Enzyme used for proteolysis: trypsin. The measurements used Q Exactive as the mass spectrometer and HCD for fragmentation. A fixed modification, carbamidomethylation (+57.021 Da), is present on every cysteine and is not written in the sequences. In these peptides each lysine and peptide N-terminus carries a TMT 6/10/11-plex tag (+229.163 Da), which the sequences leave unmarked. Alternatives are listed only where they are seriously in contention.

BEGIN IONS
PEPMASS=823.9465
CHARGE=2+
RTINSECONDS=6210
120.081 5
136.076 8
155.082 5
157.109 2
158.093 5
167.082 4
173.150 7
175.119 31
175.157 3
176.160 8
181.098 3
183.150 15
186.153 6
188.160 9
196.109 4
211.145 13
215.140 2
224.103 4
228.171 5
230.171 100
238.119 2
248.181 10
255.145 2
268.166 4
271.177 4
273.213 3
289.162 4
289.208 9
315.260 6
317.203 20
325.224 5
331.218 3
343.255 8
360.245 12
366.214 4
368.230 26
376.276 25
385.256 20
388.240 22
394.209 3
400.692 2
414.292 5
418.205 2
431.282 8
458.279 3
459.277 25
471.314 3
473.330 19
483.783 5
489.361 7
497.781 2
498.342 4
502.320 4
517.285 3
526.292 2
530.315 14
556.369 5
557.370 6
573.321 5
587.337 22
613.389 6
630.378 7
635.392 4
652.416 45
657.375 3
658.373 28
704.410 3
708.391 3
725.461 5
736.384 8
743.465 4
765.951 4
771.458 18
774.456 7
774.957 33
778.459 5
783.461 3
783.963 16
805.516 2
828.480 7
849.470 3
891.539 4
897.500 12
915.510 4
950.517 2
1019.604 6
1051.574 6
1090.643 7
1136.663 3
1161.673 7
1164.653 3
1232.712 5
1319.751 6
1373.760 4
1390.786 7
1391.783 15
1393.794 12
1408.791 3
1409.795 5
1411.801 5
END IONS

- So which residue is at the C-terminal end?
  R, that is, arginine.

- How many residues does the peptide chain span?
  15 residues long.

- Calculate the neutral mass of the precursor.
  Take the m/z, subtract 1.00728, multiply what remains by 2, and you get 1645.878 Da.

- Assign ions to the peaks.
  155.082 = int. PG, 157.109 = y1-H2O, 158.093 = y1-NH3, 175.119 = y1, 183.150 = int. LP-CO, 211.145 = int. LP, 230.171 = whole tag, 268.166 = int. PGL, 271.177 = y2-NH3, 289.208 = a1, 317.203 = b1, 360.245 = a2, 368.230 = y3-NH3, 385.256 = y3, 388.240 = b2, 431.282 = a3, 459.277 = b3, 498.342 = y4, 502.320 = a4, 530.315 = b4, 587.337 = b5, 630.378 = a6, 635.392 = y6-NH3, 652.416 = y6, 658.373 = b6, 743.465 = a7, 771.458 = b7, 774.957 = parent-H3PO4++, 778.459 = y8-H3PO4, 828.480 = b8, 891.539 = y9-H3PO4, 897.500 = b9-H3PO4, 1019.604 = y11-H3PO4, 1051.574 = b11-H3PO4, 1090.643 = y12-H3PO4, 1161.673 = y13-H3PO4, 1164.653 = b12-H3PO4, 1232.712 = y14-H3PO4

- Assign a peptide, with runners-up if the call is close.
  SAAAGALGS[Phospho]PGLPLR
Chance of being right: 0.99
Also possible: none in contention

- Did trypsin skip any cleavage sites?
  No, none.

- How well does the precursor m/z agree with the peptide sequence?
  Calc. m/z 823.9451, error +1.8 ppm.

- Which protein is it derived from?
  Liprin-alpha-3 (Ppfia3, P60469), residues 1156 to 1170.